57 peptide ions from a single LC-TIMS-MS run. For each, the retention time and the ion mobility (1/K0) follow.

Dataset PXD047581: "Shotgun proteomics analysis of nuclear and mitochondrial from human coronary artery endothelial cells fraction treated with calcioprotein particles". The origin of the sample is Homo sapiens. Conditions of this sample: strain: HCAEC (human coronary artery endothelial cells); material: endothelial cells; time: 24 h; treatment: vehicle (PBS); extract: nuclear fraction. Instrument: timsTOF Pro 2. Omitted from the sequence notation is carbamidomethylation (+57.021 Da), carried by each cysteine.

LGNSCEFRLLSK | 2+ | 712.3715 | 22.7 min | 0.999
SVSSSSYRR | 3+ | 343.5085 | 6.7 min | 0.702
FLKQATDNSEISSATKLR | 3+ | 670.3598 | 18.6 min | 0.977
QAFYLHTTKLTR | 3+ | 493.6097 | 15.8 min | 0.822
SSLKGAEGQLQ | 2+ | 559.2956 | 10.7 min | 0.878
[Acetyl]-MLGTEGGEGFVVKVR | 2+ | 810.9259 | 39.8 min | 1.104
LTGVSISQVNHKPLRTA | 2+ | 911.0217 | 16.9 min | 1.165
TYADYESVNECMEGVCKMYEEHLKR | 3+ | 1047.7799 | 35.9 min | 1.073
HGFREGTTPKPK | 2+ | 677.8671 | 6.9 min | 0.965
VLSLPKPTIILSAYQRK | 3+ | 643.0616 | 38.6 min | 0.971
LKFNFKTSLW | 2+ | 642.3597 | 38.8 min | 0.967
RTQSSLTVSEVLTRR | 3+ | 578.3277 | 18.0 min | 0.892
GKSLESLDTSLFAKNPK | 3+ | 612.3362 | 24.6 min | 0.891
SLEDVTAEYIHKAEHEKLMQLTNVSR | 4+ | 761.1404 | 40.2 min | 0.958
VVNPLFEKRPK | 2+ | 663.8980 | 13.4 min | 0.978
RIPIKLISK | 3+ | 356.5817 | 15.0 min | 0.694
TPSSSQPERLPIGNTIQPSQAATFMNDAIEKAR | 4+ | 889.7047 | 42.5 min | 1.059
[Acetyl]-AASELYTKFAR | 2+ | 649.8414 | 32.0 min | 0.994
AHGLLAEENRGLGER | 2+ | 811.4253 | 12.4 min | 1.074
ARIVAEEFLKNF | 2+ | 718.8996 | 38.0 min | 1.010
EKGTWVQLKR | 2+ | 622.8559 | 10.8 min | 0.908
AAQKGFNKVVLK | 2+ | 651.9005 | 9.5 min | 0.983
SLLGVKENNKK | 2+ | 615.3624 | 7.8 min | 0.961
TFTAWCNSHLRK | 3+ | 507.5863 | 13.1 min | 0.772
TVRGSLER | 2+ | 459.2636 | 7.1 min | 0.835
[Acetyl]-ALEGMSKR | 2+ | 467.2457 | 13.3 min | 0.815
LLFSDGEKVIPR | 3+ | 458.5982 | 28.8 min | 0.830
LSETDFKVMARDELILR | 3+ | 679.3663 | 36.7 min | 0.963
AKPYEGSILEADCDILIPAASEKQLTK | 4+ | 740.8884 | 39.1 min | 0.968
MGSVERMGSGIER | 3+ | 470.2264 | 12.8 min | 0.754
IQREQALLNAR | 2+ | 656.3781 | 11.9 min | 0.980
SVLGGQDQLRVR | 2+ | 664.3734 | 16.8 min | 1.007
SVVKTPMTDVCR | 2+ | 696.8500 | 14.7 min | 0.973
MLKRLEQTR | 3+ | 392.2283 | 7.7 min | 0.755
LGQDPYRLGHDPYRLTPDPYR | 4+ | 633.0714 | 25.6 min | 0.919
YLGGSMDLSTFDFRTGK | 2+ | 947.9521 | 38.6 min | 1.190
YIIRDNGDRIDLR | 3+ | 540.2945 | 19.0 min | 0.815
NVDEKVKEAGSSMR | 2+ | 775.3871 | 9.4 min | 1.018
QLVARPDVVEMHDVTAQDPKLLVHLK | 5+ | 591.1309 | 34.1 min | 0.928
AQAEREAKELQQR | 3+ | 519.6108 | 7.6 min | 0.800
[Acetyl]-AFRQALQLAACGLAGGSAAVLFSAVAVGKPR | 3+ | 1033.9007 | 53.7 min | 1.318
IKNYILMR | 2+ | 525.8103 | 17.7 min | 0.875
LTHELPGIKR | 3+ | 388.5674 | 11.1 min | 0.732
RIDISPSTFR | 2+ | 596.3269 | 20.6 min | 0.916
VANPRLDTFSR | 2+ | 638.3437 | 14.9 min | 0.956
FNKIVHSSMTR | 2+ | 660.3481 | 8.5 min | 0.988
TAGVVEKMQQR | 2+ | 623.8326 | 8.8 min | 0.936
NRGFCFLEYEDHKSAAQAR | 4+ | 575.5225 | 18.7 min | 0.839
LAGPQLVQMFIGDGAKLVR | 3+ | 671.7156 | 50.5 min | 0.928
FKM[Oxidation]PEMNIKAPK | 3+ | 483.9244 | 15.4 min | 0.802
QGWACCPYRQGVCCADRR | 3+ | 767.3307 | 13.7 min | 0.949
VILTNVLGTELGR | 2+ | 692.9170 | 41.2 min | 1.013
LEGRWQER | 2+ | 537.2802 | 8.5 min | 0.870
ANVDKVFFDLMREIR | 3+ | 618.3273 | 46.6 min | 0.877
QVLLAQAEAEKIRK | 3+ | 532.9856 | 16.4 min | 0.798
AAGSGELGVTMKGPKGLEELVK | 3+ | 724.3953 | 31.6 min | 1.004
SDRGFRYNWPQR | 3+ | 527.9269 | 15.2 min | 0.834